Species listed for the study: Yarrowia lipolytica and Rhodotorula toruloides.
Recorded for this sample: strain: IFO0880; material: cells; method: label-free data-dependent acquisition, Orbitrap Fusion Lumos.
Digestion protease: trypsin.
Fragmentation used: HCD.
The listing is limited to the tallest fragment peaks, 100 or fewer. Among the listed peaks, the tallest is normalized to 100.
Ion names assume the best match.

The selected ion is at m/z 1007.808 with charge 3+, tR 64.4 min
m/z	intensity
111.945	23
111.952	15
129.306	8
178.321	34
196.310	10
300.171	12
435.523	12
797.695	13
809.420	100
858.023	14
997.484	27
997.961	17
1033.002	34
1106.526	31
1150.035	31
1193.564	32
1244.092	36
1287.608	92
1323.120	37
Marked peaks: 809.420 y15^2 | 1287.608 y25^2 | 1323.120 y26^2 | 1244.092 y24^2 | 1033.002 y20^2 | 1193.564 y23^2 | 1150.035 y22^2 | 1106.526 y21^2 | 997.484 y19^2
Proposed sequence: AGTFASTSSFASSSDPSASTSNPFSTIRPR (prob. 90%)
Modified residues: none | Chemical formula: C128H197N37O48 | Intensity explained: 73% | Backbone bonds with an ion: 9 of 29 | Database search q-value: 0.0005